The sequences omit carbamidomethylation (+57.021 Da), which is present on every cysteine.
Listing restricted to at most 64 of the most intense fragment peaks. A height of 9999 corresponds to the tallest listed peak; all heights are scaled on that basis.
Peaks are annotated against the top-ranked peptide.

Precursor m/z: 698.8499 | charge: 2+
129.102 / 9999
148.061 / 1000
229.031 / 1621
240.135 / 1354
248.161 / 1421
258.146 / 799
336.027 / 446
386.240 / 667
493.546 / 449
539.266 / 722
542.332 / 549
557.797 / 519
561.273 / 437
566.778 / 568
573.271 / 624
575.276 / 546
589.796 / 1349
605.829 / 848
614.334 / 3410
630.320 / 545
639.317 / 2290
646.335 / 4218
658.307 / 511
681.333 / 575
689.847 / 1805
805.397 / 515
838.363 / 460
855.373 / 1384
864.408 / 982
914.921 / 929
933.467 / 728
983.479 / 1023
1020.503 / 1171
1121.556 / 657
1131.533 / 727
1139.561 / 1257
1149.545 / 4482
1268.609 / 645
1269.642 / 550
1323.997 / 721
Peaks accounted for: 240.135 [b2-H2O], 248.161 [y2], 258.146 [b2], 542.332 [b5], 561.273 [y10-H2O++], 575.276 [b10++], 630.320 [b11-H2O++], 639.317 [b11++], 689.847 [p-H2O++], 855.373 [y7], 933.467 [b8], 983.479 [y8], 1020.503 [b9], 1121.556 [y10-H2O], 1131.533 [b10-H2O], 1139.561 [y10], 1149.545 [b10], 1268.609 [y11]
Call: KEGVKFDESEKT - high, 99%
PTMs: none
Molecular formula: C60H97N15O23
Calculated monoisotopic mass: 1395.6882 Da
Error: -2.1 ppm
Explained intensity: 41%
Backbone bonds with an ion: 8 of 11
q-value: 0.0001
Taxon: Homo sapiens
Stretches of unproven order: G3-V4, F6-E8

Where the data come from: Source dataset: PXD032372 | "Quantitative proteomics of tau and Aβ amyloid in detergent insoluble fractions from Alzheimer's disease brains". Sample species: Homo sapiens. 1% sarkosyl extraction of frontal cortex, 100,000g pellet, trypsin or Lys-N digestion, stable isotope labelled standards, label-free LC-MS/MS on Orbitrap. Conditions of this sample: material: frontal cortex; clinical group: Alzheimer's disease. Proteolytic enzyme: Lys-N. Note that the data were acquired on Orbitrap Eclipse with HCD fragmentation.